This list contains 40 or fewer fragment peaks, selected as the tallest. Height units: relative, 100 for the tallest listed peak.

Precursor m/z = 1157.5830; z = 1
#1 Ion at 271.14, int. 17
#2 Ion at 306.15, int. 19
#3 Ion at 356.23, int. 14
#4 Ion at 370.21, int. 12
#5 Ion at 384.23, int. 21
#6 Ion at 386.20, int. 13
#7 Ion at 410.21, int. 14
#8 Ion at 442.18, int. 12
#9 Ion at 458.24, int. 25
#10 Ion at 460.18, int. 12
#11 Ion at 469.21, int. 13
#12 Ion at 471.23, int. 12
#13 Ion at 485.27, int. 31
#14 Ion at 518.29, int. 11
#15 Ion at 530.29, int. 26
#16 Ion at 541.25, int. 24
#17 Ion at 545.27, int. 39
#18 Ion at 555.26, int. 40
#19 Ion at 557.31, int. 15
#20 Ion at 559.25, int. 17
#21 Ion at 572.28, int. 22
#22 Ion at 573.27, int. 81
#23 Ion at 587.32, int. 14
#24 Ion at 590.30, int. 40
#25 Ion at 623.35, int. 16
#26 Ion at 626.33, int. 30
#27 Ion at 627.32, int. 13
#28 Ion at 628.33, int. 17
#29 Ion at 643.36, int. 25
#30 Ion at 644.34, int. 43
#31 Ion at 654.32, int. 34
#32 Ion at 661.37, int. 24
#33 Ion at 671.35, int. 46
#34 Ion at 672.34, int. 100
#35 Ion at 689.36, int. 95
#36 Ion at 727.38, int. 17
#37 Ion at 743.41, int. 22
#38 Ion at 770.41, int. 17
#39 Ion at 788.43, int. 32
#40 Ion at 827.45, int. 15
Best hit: GFTLGNVVGMY [90%]
Theoretical neutral mass: 1156.5587 Da
Share of listed intensity explained: 53%
Protein match: Short transmembrane mitochondrial protein 1 (STMP1, E0CX11)
Taxon: Homo sapiens
Measured neutral mass: 1156.576 Da
Residues the ladder does not order: G1-T3, L4-N6, G9-Y11
Annotated peaks:
#1 Ion at 271.14, int. 17 int GNV
#2 Ion at 306.15, int. 19 b3
#3 Ion at 356.23, int. 14 ?
#4 Ion at 370.21, int. 12 int GNVV
#5 Ion at 384.23, int. 21 int LGNV
#6 Ion at 386.20, int. 13 int TLGN
#7 Ion at 410.21, int. 14 ?
#8 Ion at 442.18, int. 12 ?
#9 Ion at 458.24, int. 25 b5-H2O
#10 Ion at 460.18, int. 12 ?
#11 Ion at 469.21, int. 13 y4
#12 Ion at 471.23, int. 12 ?
#13 Ion at 485.27, int. 31 ?
#14 Ion at 518.29, int. 11 ?
#15 Ion at 530.29, int. 26 ?
#16 Ion at 541.25, int. 24 ?
#17 Ion at 545.27, int. 39 ?
#18 Ion at 555.26, int. 40 ?
#19 Ion at 557.31, int. 15 ?
#20 Ion at 559.25, int. 17 ?
#21 Ion at 572.28, int. 22 b6-H2O
#22 Ion at 573.27, int. 81 b6-NH3
#23 Ion at 587.32, int. 14 ?
#24 Ion at 590.30, int. 40 b6
#25 Ion at 623.35, int. 16 ?
#26 Ion at 626.33, int. 30 ?
#27 Ion at 627.32, int. 13 ?
#28 Ion at 628.33, int. 17 ?
#29 Ion at 643.36, int. 25 ?
#30 Ion at 644.34, int. 43 ?
#31 Ion at 654.32, int. 34 ?
#32 Ion at 661.37, int. 24 a7
#33 Ion at 671.35, int. 46 b7-H2O
#34 Ion at 672.34, int. 100 b7-NH3
#35 Ion at 689.36, int. 95 b7
#36 Ion at 727.38, int. 17 ?
#37 Ion at 743.41, int. 22 ?
#38 Ion at 770.41, int. 17 ?
#39 Ion at 788.43, int. 32 b8
#40 Ion at 827.45, int. 15 b9-H2O

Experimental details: Species: Homo sapiens. Sample conditions: material: pancreatic islets; clinical group: non-diabetic donor; treatment: none (untreated); extract: HLA class I-bound peptides (W6/32 immunoprecipitation). There was no protease digestion in this experiment. MS used: timsTOF SCP.